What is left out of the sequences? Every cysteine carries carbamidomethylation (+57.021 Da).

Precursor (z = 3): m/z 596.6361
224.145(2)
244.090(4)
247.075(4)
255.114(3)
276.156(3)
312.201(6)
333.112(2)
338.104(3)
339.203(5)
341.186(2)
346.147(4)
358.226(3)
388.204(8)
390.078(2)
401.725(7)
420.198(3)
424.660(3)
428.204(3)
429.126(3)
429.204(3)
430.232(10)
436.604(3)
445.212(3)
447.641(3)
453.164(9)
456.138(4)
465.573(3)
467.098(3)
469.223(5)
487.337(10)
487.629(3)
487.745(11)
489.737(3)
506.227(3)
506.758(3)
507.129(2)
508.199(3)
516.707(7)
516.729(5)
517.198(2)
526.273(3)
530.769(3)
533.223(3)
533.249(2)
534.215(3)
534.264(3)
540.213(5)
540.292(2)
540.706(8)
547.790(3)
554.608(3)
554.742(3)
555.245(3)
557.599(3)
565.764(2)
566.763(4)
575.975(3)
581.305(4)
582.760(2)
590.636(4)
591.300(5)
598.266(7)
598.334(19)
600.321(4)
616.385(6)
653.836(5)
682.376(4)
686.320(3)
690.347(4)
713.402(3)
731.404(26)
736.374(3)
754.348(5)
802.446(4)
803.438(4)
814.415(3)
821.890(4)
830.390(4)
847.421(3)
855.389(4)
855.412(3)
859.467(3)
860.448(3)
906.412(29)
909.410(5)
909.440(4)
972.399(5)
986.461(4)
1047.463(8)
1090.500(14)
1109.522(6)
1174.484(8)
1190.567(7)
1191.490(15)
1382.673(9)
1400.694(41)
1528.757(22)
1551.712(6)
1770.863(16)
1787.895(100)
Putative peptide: KMGAPLTDDGADEIAKR
Match probability: 99%
Mods: none
Chemical formula: C74H126N22O27S
Precursor error: -1.0 ppm
Explained intensity: 48%
Bonds covered: 11 of 16
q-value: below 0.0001
Protein match: Holliday junction branch migration complex subunit RuvB (ruvB, B8H454)
Position in protein: 197-213
Residues whose order the peaks leave open: P5-L6, T7-D8, I14-R17
Marked peaks: 487.337 = y(4); 616.385 = y(5); 731.404 = y(6); 802.446 = y(7); 401.725 = y(7)++; 859.467 = y(8); 430.232 = y(8)++; 487.745 = y(9)++; 1190.567 = y(11); 1400.694 = y(13); 736.374 = y(14)++; 1528.757 = y(15); 830.390 = y(16)++; 388.204 = b(4); 598.334 = b(6); 814.415 = b(8); 986.461 = b(10); 713.402 = y(6)-H2O; 1382.673 = y(13)-H2O; 821.890 = y(16)-NH3++; 581.305 = b(6)-NH3; 341.186 = b(7)-H2O++; 590.636 = parent-H2O+++; 1787.895 = parent; 339.203 = internal-GAPL

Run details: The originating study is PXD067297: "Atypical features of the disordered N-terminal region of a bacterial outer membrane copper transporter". The sample analysed here came from Caulobacter vibrioides NA1000. Experimental condition: strain: NA1000; medium: PYE. Proteolytic enzyme: trypsin. The mass spectrometer was timsTOF Pro.